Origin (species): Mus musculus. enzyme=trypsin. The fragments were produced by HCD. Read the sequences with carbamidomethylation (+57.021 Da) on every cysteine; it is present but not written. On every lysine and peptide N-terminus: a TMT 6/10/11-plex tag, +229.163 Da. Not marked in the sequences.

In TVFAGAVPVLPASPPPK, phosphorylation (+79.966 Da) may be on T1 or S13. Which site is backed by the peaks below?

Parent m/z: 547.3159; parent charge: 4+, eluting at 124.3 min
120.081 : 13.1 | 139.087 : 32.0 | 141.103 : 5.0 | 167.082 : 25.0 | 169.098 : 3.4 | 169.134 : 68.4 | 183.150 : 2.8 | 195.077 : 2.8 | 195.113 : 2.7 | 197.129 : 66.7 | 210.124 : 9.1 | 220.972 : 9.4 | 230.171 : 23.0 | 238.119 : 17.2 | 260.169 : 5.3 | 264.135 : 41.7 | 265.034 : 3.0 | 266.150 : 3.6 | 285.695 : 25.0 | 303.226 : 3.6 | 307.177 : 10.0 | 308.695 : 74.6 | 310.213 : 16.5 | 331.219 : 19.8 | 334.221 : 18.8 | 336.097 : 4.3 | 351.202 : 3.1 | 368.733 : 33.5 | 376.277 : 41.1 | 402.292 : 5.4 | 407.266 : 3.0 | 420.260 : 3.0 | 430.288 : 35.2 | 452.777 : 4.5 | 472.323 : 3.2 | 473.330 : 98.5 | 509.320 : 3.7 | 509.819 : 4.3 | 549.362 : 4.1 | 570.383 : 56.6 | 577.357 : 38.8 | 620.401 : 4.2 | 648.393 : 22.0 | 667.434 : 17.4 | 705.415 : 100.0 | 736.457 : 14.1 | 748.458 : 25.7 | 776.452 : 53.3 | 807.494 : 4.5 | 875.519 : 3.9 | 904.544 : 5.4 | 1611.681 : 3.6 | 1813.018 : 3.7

Site = S13; peptide = TVFAGAVPVLPAS[Phospho]PPPK. The assignment to S13 agrees with b3 at 577.357, b5 at 705.415 and b6 at 776.452, while the assignment to T1 does not.

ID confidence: confident, 99%
Labelled peaks:
| m/z | ion |
|---|---|
| 120.081 | imm F |
| 141.103 | int. PA-CO |
| 169.098 | int. PA |
| 169.134 | int. VP-CO |
| 195.113 | int. PP |
| 197.129 | int. VP |
| 230.171 | intact tag |
| 285.695 | y3^2+ |
| 303.226 | a1 |
| 310.213 | int. PVL |
| 331.219 | b1 |
| 334.221 | y4^2+ |
| 336.097 | int. PAS[Phospho] |
| 368.733 | y5-H3PO4^2+ |
| 376.277 | y1 |
| 402.292 | a2 |
| 407.266 | int. PVLP |
| 430.288 | b2 |
| 452.777 | y7-H3PO4^2+ |
| 473.330 | y2 |
| 509.320 | y8-H3PO4^2+ |
| 509.819 | y8-H3PO4^2+ M+1 |
| 549.362 | a3 |
| 570.383 | y3 |
| 577.357 | b3 |
| 620.401 | a4 |
| 648.393 | b4 |
| 667.434 | y4 |
| 705.415 | b5 |
| 736.457 | y5-H3PO4 |
| 748.458 | a6 |
| 776.452 | b6 |
| 807.494 | y6-H3PO4 |
| 875.519 | b7 |
| 904.544 | y7-H3PO4 |